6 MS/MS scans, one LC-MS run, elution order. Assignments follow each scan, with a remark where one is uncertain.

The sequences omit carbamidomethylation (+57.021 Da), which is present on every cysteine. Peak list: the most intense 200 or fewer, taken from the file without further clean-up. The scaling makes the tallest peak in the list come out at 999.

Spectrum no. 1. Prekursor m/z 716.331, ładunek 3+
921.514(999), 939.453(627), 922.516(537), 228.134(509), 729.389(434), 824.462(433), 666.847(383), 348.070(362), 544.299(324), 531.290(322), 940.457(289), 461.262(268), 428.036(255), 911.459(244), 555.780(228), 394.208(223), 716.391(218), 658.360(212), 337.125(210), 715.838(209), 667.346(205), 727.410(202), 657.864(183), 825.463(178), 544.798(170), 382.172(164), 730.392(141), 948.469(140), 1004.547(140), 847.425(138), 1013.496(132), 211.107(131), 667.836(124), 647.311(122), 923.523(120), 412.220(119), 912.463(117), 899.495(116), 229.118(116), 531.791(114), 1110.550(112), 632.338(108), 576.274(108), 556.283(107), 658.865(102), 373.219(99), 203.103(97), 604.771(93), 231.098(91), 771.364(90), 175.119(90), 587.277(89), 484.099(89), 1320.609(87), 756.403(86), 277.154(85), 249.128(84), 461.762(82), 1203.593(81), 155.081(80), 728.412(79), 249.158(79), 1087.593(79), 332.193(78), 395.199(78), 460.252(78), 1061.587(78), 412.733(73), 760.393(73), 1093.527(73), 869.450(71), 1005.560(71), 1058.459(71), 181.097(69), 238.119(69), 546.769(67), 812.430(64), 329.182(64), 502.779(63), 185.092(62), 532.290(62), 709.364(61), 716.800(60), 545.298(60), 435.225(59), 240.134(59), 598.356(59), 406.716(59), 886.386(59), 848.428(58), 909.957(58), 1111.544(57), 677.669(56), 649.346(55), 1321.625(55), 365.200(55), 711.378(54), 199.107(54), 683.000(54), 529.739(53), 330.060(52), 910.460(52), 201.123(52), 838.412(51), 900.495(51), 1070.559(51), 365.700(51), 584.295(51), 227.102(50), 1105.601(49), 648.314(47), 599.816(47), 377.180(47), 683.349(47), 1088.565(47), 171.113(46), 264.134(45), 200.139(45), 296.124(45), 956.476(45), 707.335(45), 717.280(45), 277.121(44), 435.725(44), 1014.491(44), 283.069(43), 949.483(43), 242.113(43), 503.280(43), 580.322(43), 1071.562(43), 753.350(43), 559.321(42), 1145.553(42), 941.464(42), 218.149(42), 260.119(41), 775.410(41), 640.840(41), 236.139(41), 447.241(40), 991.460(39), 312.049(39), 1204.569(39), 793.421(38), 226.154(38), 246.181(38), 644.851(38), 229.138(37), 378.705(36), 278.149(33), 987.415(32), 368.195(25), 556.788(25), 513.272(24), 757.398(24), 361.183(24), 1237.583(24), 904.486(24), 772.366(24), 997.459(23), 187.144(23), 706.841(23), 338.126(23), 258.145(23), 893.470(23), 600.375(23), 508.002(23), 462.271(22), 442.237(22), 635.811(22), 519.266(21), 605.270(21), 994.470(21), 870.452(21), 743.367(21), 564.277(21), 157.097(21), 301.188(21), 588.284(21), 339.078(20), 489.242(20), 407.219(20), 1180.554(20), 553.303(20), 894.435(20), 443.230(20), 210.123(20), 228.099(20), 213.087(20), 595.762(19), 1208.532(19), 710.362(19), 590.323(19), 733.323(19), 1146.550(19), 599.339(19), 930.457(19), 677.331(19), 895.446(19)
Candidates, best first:
#1 TEEARPSPAPGSGT[Phospho]PTGTPTR [confident, 98%]
Ion assignments: 175.12 y1; 203.10 a2; 213.09 b2-H2O; 231.10 b2; 242.11 internal PGS; 365.20 y7^2; 365.70 y7^2+i; 373.22 y3; 377.18 b7-H2O^2; 406.72 y8-H3PO4^2; 407.22 y8-H3PO4^2+i; 435.23 y9-H3PO4^2; 435.73 y9-H3PO4^2+i; 513.27 y5-H2O; 531.29 y5; 532.29 y5+i; 555.78 y12-H3PO4^2; 556.28 y12-H3PO4^2+i; 556.79 y12-H3PO4^2+2i; 587.28 b5; 588.28 b5+i; 595.76 y12-H2O^2; 604.77 y12^2; 605.27 y12^2+i; 632.34 y6; 683.35 y15-H3PO4^2; 711.38 y7-H2O; 729.39 y7; 730.39 y7+i; 743.37 a7; 753.35 b7-H2O; 771.36 b7; 772.37 b7+i; 812.43 y8-H3PO4; 869.45 y9-H3PO4; 870.45 y9-H3PO4+i; 894.44 y18^2; 909.96 y19-H3PO4^2; 910.46 y19-H3PO4^2+i; 911.46 a9; 912.46 a9+i; 939.45 b9; 940.46 b9+i; 941.46 b9+2i; 956.48 y10-H3PO4; 1013.50 y11-H3PO4; 1014.49 y11-H3PO4+i; 1093.53 b11; 1110.55 y12-H3PO4; 1111.54 y12-H3PO4+i; 1180.55 b12; 1208.53 y12; 1237.58 b13; 1320.61 b14-H3PO4

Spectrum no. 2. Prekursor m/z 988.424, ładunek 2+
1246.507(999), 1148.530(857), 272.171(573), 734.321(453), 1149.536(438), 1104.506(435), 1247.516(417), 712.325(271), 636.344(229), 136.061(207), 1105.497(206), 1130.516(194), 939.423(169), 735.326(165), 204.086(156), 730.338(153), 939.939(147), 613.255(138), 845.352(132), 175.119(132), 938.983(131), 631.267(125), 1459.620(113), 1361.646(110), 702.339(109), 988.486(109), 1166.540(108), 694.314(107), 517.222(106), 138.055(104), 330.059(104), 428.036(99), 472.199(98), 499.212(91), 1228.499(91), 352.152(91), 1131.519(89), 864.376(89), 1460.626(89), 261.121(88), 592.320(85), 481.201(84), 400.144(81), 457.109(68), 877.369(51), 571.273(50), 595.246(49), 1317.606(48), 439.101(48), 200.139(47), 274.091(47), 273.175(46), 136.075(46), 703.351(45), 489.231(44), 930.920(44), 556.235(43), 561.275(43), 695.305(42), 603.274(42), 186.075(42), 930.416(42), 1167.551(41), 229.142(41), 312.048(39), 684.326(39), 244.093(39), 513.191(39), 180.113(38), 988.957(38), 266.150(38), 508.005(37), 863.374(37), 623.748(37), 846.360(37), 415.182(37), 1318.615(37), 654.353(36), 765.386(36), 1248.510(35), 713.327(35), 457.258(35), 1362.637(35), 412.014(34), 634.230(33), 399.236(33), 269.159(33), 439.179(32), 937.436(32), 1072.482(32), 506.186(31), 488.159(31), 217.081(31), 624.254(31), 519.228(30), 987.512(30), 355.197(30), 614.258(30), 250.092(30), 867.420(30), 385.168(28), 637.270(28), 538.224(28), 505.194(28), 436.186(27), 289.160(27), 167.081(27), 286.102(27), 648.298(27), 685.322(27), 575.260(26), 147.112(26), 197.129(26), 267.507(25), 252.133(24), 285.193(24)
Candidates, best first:
#1 SSEGGVGGVPGGGDEPPTS[Phospho]PR [probable, 95%]
Ion assignments: 175.12 y1; 197.13 internal VP; 217.08 internal SE; 244.09 internal EGG; 272.17 y2; 273.18 y2+i; 286.10 b3-H2O; 400.14 b5-H2O; 439.18 internal DEPP; 489.23 a6; 499.21 b6-H2O; 513.19 internal PGGGDE; 517.22 b6; 556.24 b7-H2O; 603.27 a8; 613.26 b8-H2O; 614.26 b8-H2O+i; 631.27 b8; 636.34 y6-H3PO4; 637.27 y5; 702.34 a9; 712.33 b9-H2O; 713.33 b9-H2O+i; 730.34 b9; 734.32 y6; 735.33 y6+i; 765.39 y7-H3PO4; 845.35 y7-H2O; 846.36 y7-H2O+i; 937.44 y9-H3PO4; 939.42 p-H3PO4^2; 1148.53 y12-H3PO4; 1149.54 y12-H3PO4+i; 1228.50 y12-H2O; 1246.51 y12; 1247.52 y12+i; 1248.51 y12+2i; 1361.65 y15-H3PO4; 1459.62 y15; 1460.63 y15+i

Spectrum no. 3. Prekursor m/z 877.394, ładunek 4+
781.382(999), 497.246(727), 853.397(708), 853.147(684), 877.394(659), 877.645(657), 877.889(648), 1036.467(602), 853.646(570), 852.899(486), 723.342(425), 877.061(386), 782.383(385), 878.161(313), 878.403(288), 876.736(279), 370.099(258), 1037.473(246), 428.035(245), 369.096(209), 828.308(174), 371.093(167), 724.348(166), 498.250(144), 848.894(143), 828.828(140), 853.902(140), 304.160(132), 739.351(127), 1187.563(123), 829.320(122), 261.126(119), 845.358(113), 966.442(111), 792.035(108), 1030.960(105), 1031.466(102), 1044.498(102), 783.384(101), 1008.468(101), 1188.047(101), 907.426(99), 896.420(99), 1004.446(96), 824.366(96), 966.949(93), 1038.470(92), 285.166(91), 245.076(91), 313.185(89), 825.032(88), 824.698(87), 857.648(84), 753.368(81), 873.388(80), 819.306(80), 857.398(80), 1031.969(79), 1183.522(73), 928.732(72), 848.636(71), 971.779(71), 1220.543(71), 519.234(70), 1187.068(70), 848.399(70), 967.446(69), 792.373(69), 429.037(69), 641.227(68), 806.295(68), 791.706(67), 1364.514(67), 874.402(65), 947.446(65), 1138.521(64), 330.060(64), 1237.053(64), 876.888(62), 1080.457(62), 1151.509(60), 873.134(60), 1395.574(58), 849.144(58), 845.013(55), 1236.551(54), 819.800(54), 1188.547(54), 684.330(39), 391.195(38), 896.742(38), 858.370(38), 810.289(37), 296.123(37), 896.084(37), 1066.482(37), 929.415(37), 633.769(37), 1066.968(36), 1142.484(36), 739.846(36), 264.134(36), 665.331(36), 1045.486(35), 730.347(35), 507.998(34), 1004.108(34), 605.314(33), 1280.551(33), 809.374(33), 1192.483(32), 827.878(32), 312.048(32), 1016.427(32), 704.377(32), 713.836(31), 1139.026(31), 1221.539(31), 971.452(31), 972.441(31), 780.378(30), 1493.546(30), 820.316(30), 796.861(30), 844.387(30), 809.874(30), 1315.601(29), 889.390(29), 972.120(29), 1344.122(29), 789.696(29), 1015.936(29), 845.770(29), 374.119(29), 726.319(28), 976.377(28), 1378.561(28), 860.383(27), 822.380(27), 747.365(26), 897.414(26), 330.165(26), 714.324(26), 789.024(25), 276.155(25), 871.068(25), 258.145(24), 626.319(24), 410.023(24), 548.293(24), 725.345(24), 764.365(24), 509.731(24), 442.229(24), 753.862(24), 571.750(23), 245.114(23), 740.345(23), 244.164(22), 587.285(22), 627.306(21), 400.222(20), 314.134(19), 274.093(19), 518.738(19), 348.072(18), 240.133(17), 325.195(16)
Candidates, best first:
#1 AGRPDPEPSEPSKEGQESSDRQPPS[Phospho]PPGPEER [confident, 98%]
Ion assignments: 240.13 internal KE-H2O; 258.15 internal KE; 285.17 b3; 296.12 internal EPS-H2O; 304.16 y2; 313.19 internal PSK; 314.13 internal EPS; 391.20 y7^2; 442.23 internal EPSK; 497.25 b5; 498.25 b5+i; 509.73 b10-H2O^2; 518.74 b10^2; 571.75 y10^2; 627.31 internal PSKEGQ; 684.33 y6; 723.34 b7; 724.35 b7+i; 725.35 b7+2i; 730.35 b14-H2O^2; 739.35 b14^2; 781.38 y7; 782.38 y7+i; 783.38 y7+2i; 789.02 b22^3; 824.37 y22^3; 824.70 y22^3+i; 825.03 y22^3+2i; 852.90 p-H3PO4^4; 853.15 p-H3PO4^4+i; 853.40 p-H3PO4^4+2i; 853.65 p-H3PO4^4+3i; 858.37 y15^2; 873.13 p-NH3^4; 873.39 p-NH3^4+i; 877.39 p^4; 877.65 p^4+i; 877.89 p^4+2i; 907.43 b9; 928.73 y25^3; 966.44 y18-H3PO4^2; 966.95 y18-H3PO4^2+i; 967.45 y18-H3PO4^2+2i; 1004.11 y27^3; 1004.45 y27^3+i; 1008.47 a10; 1030.96 y19-H3PO4^2; 1031.47 y19-H3PO4^2+i; 1031.97 y19-H3PO4^2+2i; 1036.47 b10; 1037.47 b10+i; 1038.47 b10+2i; 1138.52 y21-H3PO4^2; 1139.03 y21-H3PO4^2+i; 1142.48 y10; 1220.54 b12; 1221.54 b12+i

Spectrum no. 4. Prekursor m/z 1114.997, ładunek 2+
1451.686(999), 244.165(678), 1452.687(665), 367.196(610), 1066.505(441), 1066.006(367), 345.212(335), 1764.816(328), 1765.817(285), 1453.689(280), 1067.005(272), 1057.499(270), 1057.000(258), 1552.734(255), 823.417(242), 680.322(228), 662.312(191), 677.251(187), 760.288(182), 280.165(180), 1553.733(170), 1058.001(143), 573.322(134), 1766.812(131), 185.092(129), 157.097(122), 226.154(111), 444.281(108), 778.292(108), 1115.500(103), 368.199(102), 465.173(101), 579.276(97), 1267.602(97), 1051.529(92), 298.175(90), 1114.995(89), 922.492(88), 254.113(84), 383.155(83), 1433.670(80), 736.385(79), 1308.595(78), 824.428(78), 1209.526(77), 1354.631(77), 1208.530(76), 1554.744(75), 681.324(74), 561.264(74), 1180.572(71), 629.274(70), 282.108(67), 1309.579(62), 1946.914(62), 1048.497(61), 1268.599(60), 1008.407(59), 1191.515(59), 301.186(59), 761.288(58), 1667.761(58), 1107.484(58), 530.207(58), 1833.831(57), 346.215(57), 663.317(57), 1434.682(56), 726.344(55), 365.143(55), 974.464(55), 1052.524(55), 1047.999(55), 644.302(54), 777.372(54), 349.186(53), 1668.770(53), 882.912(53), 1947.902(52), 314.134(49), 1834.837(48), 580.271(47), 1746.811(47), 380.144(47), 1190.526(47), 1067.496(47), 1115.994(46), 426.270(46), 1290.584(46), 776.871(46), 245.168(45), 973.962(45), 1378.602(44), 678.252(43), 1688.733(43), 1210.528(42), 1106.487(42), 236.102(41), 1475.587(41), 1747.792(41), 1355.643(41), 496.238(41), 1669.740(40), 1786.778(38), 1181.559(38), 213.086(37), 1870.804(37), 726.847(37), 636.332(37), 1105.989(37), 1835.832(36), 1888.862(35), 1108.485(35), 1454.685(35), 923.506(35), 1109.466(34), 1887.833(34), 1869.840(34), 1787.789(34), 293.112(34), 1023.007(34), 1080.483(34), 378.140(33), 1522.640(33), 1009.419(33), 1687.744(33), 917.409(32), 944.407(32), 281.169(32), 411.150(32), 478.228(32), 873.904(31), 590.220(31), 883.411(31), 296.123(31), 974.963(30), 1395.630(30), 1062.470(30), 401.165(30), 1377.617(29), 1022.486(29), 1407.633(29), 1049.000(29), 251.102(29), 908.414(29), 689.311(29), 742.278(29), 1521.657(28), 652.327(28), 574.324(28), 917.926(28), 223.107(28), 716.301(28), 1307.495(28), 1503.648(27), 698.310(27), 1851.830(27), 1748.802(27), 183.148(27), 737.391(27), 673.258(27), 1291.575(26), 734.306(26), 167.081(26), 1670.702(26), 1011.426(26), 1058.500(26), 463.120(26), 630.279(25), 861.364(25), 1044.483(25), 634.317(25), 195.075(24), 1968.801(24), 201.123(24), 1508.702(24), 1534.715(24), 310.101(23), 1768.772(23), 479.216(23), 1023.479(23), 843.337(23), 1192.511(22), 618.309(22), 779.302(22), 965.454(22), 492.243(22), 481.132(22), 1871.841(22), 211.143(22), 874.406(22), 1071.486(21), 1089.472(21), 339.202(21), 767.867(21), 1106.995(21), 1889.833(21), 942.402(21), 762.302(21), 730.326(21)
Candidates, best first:
#1 SPLS[Phospho]PDTPSSEEVSYEVTPK [confident, 99%]
Ion assignments: 157.10 a2; 167.08 b2-H2O; 183.15 internal PL-CO; 185.09 b2; 201.12 internal VT; 211.14 internal PL; 213.09 internal PD; 223.11 internal SY-CO; 226.15 y2-H2O; 244.17 y2; 245.17 y2+i; 251.10 internal SY; 280.17 b3-H2O; 281.17 b3-H2O+i; 293.11 internal YE; 296.12 internal PDT-H2O; 298.18 b3; 314.13 internal PDT; 345.21 y3; 346.22 y3+i; 367.20 b4-H3PO4; 368.20 b4-H3PO4+i; 378.14 internal PLS[Phospho]; 380.14 internal SYE; 401.17 internal DTPS; 426.27 y4-H2O; 444.28 y4; 465.17 b4; 479.22 internal EVSY; 481.13 internal S[Phospho]PDT; 530.21 internal PSSEE; 573.32 y5; 574.32 y5+i; 579.28 b6-H3PO4; 590.22 internal PLS[Phospho]PD; 629.27 internal PSSEEV; 630.28 internal PSSEEV+i; 677.25 b6; 678.25 b6+i; 680.32 b7-H3PO4; 681.32 b7-H3PO4+i; 726.34 y13^2; 726.85 y13^2+i; 736.39 y6; 737.39 y6+i; 760.29 b7-H2O; 761.29 b7-H2O+i; 767.87 y14-H2O^2; 776.87 y14^2; 777.37 b8-H3PO4; 778.29 b7; 779.30 b7+i; 823.42 y7; 824.43 y7+i; 873.90 y16-H2O^2; 874.41 y16-H2O^2+i; 882.91 y16^2; 883.41 y16^2+i; 922.49 y8; 973.96 y18-H3PO4^2; 974.46 y18-H3PO4^2+i; 974.96 y18-H3PO4^2+2i; 1022.49 y19-H3PO4^2; 1051.53 y9; 1052.52 y9+i; 1062.47 y19-H2O^2; 1066.01 p-H3PO4^2; 1066.51 p-H3PO4^2+i; 1067.01 p-H3PO4^2+2i; 1071.49 y19^2; 1080.48 b11-H3PO4; 1105.99 p-H2O^2; 1106.49 p-H2O^2+i; 1107.00 p-H2O^2+2i; 1115.00 p^2; 1115.50 p^2+i; 1115.99 p^2+2i; 1180.57 y10; 1209.53 b12-H3PO4; 1210.53 b12-H3PO4+i; 1267.60 y11; 1268.60 y11+i; 1307.50 b12; 1308.60 b13-H3PO4; 1354.63 y12; 1355.64 y12+i; 1395.63 b14-H3PO4; 1433.67 y13-H2O; 1434.68 y13-H2O+i; 1451.69 y13; 1452.69 y13+i; 1453.69 y13+2i; 1454.69 y13+3i; 1475.59 b14-H2O; 1534.72 y14-H2O; 1552.73 y14; 1553.73 y14+i; 1554.74 y14+2i; 1667.76 y15; 1668.77 y15+i; 1746.81 y16-H2O; 1747.79 y16-NH3; 1748.80 y16-NH3+i; 1764.82 y16; 1765.82 y16+i; 1766.81 y16+2i; 1833.83 y17-H3PO4; 1834.84 y17-H3PO4+i; 1835.83 y17-H3PO4+2i; 1887.83 b18-H3PO4; 1946.91 y18-H3PO4; 1947.90 y18-H3PO4+i

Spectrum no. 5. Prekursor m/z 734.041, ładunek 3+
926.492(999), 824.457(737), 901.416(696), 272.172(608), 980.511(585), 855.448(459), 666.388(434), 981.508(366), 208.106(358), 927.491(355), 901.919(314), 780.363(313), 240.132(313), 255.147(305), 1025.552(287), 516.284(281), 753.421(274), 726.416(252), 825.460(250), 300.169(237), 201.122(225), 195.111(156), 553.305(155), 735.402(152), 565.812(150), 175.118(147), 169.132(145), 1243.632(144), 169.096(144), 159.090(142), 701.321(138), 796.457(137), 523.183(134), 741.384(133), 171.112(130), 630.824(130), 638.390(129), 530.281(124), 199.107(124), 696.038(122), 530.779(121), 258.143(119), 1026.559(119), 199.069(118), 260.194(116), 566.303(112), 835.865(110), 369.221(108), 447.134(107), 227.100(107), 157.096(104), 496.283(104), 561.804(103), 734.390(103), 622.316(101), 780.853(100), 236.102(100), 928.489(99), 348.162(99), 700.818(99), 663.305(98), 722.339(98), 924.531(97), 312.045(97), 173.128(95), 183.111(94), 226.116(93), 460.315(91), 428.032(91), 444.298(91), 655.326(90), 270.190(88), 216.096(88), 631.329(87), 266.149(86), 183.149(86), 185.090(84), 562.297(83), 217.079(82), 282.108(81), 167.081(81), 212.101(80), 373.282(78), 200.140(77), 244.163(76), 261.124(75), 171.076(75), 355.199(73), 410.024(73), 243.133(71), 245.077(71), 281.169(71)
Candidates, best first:
#1 RLPEGISASS[Phospho]PVAEEHSLIK [likely, 75%]
#2 RLPEGISAS[Phospho]SPVAEEHSLIK [unlikely, 20%]
Positional isomers that this scan does not fully resolve.
Ion assignments (best match): 175.12 b3-H2O^2; 240.13 b4-NH3^2; 258.14 internal GIS; 260.19 y2; 270.19 b2; 355.20 y6-NH3^2; 373.28 y3; 460.32 y4; 496.28 b4; 553.31 b5; 561.80 y10^2; 638.39 a6; 663.31 internal PVAEEH; 666.39 b6; 726.42 y6; 753.42 b7; 796.46 a8; 824.46 b8; 825.46 b8+i; 855.45 y7; 926.49 y8; 927.49 y8+i; 928.49 y8+2i; 980.51 b10-H3PO4; 981.51 b10-H3PO4+i; 1025.55 y9; 1026.56 y9+i

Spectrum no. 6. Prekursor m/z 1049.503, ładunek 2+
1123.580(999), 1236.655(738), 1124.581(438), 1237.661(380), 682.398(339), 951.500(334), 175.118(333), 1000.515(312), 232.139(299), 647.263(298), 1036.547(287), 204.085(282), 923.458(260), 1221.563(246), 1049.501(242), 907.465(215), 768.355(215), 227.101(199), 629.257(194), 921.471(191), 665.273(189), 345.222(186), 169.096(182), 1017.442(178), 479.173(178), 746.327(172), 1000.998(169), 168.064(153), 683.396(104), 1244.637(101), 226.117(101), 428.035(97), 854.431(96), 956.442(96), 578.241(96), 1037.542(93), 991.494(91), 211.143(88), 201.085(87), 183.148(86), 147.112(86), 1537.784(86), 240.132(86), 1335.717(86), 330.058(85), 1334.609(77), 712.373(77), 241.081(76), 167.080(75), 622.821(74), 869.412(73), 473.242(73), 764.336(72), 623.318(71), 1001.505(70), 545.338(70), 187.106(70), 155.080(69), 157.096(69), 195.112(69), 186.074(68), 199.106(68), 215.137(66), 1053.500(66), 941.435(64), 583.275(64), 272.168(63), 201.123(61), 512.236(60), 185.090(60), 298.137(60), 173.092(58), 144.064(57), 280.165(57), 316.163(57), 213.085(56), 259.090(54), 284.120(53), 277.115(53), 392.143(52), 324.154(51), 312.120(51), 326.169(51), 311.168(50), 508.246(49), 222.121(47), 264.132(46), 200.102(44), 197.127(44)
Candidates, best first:
#1 VSFEDSVISLS[Phospho]GDHSIIGR [probable, 90%]
Ion assignments: 169.10 b2-H2O; 175.12 y1; 187.11 b2; 201.12 internal IS; 232.14 y2; 277.12 internal FE; 316.16 b3-H2O; 345.22 y3; 392.14 internal FED; 479.17 internal SFED; 545.34 y5; 578.24 b5; 647.26 b6-H2O; 665.27 b6; 682.40 y6; 683.40 y6+i; 746.33 b7-H2O; 764.34 b7; 854.43 y8; 923.46 y9-H3PO4; 956.44 y17^2; 1036.55 y10-H3PO4; 1037.54 y10-H3PO4+i; 1123.58 y11-H3PO4; 1124.58 y11-H3PO4+i; 1221.56 y11; 1236.66 y12-H3PO4; 1237.66 y12-H3PO4+i; 1335.72 y13-H3PO4; 1537.78 y15-H3PO4

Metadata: The study covers Macaca mulatta and Rattus norvegicus. Sample conditions: material: dorsolateral prefrontal cortex; time: 28.6 years of age; age group: aged; extract: heat-stable fraction, TiO2 phosphopeptide enrichment. Cleavage enzyme: trypsin. The instrument used was Q Exactive.